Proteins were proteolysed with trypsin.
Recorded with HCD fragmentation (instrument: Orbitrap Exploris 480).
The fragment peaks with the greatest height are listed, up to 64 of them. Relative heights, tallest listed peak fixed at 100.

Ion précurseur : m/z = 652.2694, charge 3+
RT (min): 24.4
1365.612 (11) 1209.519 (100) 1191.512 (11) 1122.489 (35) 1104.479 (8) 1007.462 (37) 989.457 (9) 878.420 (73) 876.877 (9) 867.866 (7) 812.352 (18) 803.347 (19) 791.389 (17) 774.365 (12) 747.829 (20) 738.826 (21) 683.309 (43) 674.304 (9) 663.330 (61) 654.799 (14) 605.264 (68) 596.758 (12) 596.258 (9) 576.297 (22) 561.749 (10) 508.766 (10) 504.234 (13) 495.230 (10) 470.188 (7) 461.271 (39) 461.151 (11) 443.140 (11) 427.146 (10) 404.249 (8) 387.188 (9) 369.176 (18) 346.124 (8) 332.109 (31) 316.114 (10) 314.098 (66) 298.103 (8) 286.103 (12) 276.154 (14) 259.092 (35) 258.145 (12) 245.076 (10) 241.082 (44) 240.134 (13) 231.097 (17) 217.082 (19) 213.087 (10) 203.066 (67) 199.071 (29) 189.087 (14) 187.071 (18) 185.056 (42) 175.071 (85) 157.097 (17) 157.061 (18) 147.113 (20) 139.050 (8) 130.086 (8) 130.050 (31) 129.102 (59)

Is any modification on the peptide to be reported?
No, nothing to report.

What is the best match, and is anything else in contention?
1) DSEEEGVSDESQSDGKEK 99%

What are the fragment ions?
y1-18: 129.10
y1-17: 130.09
y1: 147.11
int(GV): 157.10
a2: 175.07
b2-18: 185.06
int(EG): 187.07
int(SE-28): 189.09
int(SE-18): 199.07
b2: 203.07
int(SE): 217.08
int(EE-28): 231.10
int(EE-18): 241.08
int(DE): 245.08
y2-18: 258.15
int(EE): 259.09
y2: 276.15
int(EEG-18): 298.10
b3-18: 314.10
int(EEG): 316.11
b3: 332.11
int(SEE): 346.12
y3: 404.25
b4-18: 443.14
b4: 461.15
y4: 461.27
y9-18(2+): 495.23
y9(2+): 504.23
y10(2+): 561.75
y5: 576.30
y11-18(2+): 596.26
y11-18(2+)+i: 596.76
y11(2+): 605.26
y12(2+): 654.80
y6: 663.33
y13-18(2+): 674.30
y13(2+): 683.31
y14-18(2+): 738.83
y14(2+): 747.83
y7-17: 774.37
y7: 791.39
y15-18(2+): 803.35
y15(2+): 812.35
y16-18(2+): 867.87
y16(2+): 876.88
y8: 878.42
y9-18: 989.46
y9: 1007.46
y10-18: 1104.48
y10: 1122.49
y11-18: 1191.51
y11: 1209.52
y13: 1365.61